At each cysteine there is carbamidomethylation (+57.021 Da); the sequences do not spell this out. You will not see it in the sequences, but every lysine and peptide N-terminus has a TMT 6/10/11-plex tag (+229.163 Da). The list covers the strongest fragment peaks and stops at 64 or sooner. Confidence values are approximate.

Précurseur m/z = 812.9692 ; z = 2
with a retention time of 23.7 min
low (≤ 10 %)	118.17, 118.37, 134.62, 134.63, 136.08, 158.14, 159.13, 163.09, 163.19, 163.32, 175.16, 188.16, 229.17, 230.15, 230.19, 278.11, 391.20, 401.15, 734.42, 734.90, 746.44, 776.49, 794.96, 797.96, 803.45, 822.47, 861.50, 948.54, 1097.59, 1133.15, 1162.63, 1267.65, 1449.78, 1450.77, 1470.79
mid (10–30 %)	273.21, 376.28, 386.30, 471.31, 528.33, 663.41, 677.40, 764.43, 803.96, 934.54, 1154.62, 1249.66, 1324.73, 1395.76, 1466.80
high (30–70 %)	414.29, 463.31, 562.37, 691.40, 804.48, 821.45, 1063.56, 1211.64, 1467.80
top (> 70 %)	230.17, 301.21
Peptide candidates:
#1 ALGGYLGSDVSK 99%
PTMs: only the fixed ones
Elemental formula: C67[13C]8H123N15[15N]2O22
Calculated monoisotopic mass: 1623.9238 Da
Precursor mass error: +0.0 ppm
Share of listed intensity explained: 80%
Bonds covered: 11 of 11
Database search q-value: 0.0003
Protein match: S-formylglutathione hydrolase (ESD, A0A8V0XAV4)
Position in protein: 174-185
Order taken from the database: none
Assigned peaks: 136.08 = imm. Y, 230.17 = whole tag, 273.21 = a(1), 278.11 = internal GGY, 301.21 = b(1), 376.28 = y(1), 386.30 = a(2), 391.20 = internal LGGY, 414.29 = b(2), 463.31 = y(2), 471.31 = b(3), 528.33 = b(4), 562.37 = y(3), 663.41 = a(5), 677.40 = y(4), 691.40 = b(5), 764.43 = y(5), 776.49 = a(6), 803.96 = parent-H2O++, 804.48 = b(6), 821.45 = y(6), 861.50 = b(7), 934.54 = y(7), 948.54 = b(8), 1063.56 = b(9), 1097.59 = y(8), 1154.62 = y(9), 1162.63 = b(10), 1211.64 = y(10), 1249.66 = b(11), 1324.73 = y(11)

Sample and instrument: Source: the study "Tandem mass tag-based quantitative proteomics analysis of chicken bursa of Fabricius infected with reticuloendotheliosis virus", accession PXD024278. The sample analysed here came from Gallus gallus. Sample details: strain: specific-pathogen-free chicken; material: bursa of Fabricius; fraction: 5. The digestion used trypsin. Instrument: Q Exactive Plus (fragmentation by HCD).